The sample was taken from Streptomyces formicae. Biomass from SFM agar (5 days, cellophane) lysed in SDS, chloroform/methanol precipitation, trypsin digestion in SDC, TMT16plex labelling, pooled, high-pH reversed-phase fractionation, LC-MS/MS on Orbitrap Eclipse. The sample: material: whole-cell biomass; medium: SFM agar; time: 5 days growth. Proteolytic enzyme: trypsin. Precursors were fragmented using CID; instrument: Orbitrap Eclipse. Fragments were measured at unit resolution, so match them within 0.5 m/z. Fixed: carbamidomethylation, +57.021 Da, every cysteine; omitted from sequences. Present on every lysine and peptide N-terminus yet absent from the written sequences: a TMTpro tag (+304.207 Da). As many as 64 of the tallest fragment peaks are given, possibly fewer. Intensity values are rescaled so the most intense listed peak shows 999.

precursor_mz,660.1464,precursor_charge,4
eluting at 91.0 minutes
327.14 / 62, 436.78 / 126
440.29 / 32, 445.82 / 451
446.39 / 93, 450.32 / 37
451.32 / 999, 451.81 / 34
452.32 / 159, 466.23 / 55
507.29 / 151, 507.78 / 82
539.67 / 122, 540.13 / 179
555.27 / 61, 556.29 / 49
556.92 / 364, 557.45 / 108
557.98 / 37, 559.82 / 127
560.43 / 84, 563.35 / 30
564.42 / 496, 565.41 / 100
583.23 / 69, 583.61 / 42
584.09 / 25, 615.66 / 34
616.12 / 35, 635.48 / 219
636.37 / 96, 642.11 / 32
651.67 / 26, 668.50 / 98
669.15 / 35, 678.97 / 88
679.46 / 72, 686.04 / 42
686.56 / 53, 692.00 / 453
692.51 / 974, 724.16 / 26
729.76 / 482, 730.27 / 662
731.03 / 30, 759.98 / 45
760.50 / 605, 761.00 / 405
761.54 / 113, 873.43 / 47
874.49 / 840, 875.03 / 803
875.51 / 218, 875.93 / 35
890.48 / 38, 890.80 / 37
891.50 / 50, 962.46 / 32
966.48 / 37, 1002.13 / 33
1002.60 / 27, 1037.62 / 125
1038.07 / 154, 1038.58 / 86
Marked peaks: {"445.82": "y6 2+", "451.32": "y1", "556.92": "b4 2+", "559.82": "y8 2+", "564.42": "y2", "565.41": "y2 isotope", "635.48": "y3", "636.37": "y3 isotope", "678.97": "b6 2+", "760.50": "b7 2+", "874.49": "b9 2+", "890.48": "y6", "1002.13": "b12 2+", "1038.07": "b13 2+"}
Putative peptide: LVYKPFYPMPSAALK
Probability correct: 99%
PTMs: only the fixed ones
Molecular formula: C109[13C]21H204N20[15N]6O28S
Monoisotopic mass: 2636.5586 Da
Share of listed intensity explained: 41%
Bonds covered: 7 of 14
Organism: Streptomyces formicae
Measured neutral mass: 2636.556 Da